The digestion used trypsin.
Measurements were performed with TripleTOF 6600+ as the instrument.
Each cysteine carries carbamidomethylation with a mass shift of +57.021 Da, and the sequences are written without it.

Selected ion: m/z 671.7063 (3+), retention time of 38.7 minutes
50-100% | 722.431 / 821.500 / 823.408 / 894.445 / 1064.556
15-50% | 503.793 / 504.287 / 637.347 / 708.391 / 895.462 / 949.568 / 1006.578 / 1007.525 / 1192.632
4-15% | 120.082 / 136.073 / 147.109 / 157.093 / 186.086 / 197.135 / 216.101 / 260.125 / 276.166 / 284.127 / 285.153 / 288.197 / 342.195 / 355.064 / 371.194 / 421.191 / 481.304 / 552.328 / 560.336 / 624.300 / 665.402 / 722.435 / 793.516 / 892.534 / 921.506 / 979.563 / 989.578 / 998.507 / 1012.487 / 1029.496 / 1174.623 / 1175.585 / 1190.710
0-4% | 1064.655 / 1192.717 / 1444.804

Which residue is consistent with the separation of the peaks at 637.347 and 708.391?
The gap equals 71.044 and corresponds to alanine (A), which has a residue mass of 71.037.

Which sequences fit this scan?
NRPIALGVQGLADAFMALR
Conf.: 99%

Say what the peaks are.
- y_2, 288.20
- y_5, 637.35
- y_6, 708.39
- y_7, 823.41
- y_8, 894.45
- y_9, 1007.53
- y_10, 1064.56
- y_11, 1192.63
- b_5, 552.33
- b_6, 665.40
- b_7, 722.43
- b_8, 821.50
- b_9, 949.57
- b_10, 1006.58
- b_10^2, 503.79
- b_11^2, 560.34
- b_12, 1190.71
- y_11-18, 1174.62
- y_11-17, 1175.59
- QG internal, 186.09
- GVQ internal, 285.15
- LADA internal, 371.19
- AFMA internal, 421.19
- F immonium, 120.08

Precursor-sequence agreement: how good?
Calculated m/z: 671.7069; error: -0.9 ppm.

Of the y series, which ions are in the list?
y2, y5, y6, y7, y8, y9, y10 and y11.